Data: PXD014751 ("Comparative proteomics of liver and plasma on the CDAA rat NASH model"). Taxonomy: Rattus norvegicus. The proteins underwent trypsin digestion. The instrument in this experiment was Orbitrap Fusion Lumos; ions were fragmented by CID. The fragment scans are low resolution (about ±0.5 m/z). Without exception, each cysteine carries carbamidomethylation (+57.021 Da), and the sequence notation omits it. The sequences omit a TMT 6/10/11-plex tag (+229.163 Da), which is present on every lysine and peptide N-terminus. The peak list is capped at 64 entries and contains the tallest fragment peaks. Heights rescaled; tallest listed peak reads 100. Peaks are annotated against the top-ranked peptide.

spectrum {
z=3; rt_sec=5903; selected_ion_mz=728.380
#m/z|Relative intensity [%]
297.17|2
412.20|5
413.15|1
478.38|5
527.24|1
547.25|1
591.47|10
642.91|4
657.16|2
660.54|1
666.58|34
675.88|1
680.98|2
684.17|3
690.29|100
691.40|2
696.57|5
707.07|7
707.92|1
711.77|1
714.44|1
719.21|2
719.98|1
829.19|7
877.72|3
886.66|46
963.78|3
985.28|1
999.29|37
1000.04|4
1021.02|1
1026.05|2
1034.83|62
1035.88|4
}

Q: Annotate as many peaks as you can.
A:
297.17 y4-18
412.20 y5
413.15 y5+i
478.38 b4^2
591.47 b11^3
642.91 b13^3
666.58 b14^3
690.29 b15^3
707.07 b8^2
829.19 b10^2
886.66 b11^2
963.78 b13^2
999.29 b14^2 or y10
1034.83 b15^2

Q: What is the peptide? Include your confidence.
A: RKPDQTLDEDDPGAAP (firm)